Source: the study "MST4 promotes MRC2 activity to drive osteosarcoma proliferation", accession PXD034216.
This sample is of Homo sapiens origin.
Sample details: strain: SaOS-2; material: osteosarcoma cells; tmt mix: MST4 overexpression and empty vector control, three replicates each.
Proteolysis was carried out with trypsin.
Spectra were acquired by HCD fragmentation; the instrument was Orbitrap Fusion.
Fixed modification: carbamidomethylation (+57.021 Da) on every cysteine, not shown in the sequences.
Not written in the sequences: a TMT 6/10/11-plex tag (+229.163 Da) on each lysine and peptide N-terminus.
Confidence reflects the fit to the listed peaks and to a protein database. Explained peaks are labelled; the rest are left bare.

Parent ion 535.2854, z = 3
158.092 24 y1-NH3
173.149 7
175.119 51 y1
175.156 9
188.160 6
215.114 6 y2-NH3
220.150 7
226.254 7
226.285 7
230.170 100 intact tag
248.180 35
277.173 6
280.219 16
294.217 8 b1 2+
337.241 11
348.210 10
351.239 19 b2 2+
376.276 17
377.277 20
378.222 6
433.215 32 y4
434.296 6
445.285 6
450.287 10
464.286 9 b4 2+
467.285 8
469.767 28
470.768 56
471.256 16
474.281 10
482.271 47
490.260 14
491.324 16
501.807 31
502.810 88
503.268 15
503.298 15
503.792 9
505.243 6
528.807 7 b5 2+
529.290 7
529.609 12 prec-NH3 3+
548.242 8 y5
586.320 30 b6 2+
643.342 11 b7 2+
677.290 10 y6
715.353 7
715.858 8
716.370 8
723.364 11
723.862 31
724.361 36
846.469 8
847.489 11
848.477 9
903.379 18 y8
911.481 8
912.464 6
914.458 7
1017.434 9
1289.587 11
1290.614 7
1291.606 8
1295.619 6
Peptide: KNPEEDNSGR [0.99]
Modified residues: only the fixed ones
Elemental formula: C60[13C]8H112N18[15N]2O24
Monoisotopic mass: 1602.8367 Da
Error: -1.5 ppm
Explained intensity: 32%
Observed mass: 1602.834 Da